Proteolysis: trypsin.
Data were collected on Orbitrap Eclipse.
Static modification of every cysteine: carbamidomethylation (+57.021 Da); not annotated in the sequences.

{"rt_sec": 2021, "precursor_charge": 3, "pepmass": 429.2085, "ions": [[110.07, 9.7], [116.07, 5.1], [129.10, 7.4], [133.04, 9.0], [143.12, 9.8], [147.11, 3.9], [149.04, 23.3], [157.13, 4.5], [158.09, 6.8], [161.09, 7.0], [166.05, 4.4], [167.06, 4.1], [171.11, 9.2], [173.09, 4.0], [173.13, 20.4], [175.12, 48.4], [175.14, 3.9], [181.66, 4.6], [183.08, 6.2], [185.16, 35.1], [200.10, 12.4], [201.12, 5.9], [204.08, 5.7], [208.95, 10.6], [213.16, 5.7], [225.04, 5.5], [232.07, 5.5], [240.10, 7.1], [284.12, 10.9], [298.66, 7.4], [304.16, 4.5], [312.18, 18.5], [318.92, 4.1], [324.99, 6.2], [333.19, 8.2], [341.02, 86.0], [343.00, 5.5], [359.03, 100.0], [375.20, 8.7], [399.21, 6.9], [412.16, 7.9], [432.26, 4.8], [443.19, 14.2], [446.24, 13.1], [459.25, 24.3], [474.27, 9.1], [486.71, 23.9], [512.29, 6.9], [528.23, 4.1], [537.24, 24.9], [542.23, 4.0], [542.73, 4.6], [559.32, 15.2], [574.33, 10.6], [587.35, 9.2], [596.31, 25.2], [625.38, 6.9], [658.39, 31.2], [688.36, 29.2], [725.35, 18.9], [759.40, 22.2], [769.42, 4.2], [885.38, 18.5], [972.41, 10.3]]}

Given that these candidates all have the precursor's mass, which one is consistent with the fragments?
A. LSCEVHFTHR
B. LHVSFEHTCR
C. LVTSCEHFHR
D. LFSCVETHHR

Answer: C
The counts of b and y ions that match are 3 for A, 1 for B, 12 for C and 2 for D.

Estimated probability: 99%
Fragment ions: 110.07 [Imm-H], 133.04 [Imm-C(cam)], 158.09 [y1-17], 175.12 [y1], 185.16 [a2], 213.16 [b2], 298.66 [y4^2], 312.18 [y2], 443.19 [y6^2], 459.25 [y3], 486.71 [y7^2], 528.23 [y8-18^2], 537.24 [y8^2], 596.31 [y4], 725.35 [y5], 885.38 [y6], 972.41 [y7]
Probable co-eluting peptide: VAELAAER (2+), giving 171.11 [b2], 304.16 [y2], 375.20 [y3], 446.24 [y4], 559.32 [y5], 688.36 [y6], 759.40 [y7]